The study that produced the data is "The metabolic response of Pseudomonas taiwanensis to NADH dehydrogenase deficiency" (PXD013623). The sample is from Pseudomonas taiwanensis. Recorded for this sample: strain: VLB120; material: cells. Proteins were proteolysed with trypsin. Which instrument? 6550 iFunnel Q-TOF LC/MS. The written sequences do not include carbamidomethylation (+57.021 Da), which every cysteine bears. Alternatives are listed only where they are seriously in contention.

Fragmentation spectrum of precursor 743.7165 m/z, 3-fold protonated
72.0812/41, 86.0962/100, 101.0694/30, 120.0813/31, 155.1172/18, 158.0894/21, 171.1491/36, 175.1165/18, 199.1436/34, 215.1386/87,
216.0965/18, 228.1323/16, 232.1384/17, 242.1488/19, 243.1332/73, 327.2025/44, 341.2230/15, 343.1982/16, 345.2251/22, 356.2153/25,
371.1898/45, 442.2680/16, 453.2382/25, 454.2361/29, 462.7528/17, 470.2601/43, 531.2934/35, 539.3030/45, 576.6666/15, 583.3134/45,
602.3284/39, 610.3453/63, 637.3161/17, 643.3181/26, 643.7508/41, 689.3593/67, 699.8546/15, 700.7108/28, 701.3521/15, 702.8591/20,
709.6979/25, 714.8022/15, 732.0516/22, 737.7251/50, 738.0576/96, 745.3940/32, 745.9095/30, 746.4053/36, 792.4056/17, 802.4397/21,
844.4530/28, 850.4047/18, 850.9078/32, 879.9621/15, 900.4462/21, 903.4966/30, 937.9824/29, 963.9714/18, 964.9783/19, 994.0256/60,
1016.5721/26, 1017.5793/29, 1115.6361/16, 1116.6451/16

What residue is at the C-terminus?
That is arginine (R).

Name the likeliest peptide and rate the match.
- ELLDAGLLHEDVNTVAGHGLR - 0.99

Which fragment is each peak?
  72.0812 V immonium
  86.0962 L/I immonium
  158.0894 y1-NH3
  175.1165 y1
  215.1386 a2
  216.0965 internal NT
  228.1323 internal VAG
  243.1332 b2
  345.2251 y3
  356.2153 b3
  453.2382 b4-H2O
  454.2361 y9-NH3(2+)
  462.7528 y9(2+)
  539.3030 y5
  610.3453 y6
  700.7108 y20(3+)
  701.3521 b13-H2O(2+)
  702.8591 y13(2+)
  737.7251 parent-H2O(3+)
  738.0576 parent-NH3(3+)
  844.4530 y16(2+)
  879.9621 y17(2+)
  994.0256 y19(2+)
Probable second peptide in the scan: AGIEVITISAGELGR (2+), giving y2 232.1384, b3 242.1488, b4 371.1898, b5 470.2601, y6 602.3284, y7 689.3593, y8 802.4397, y10 1016.5721, y11 1115.6361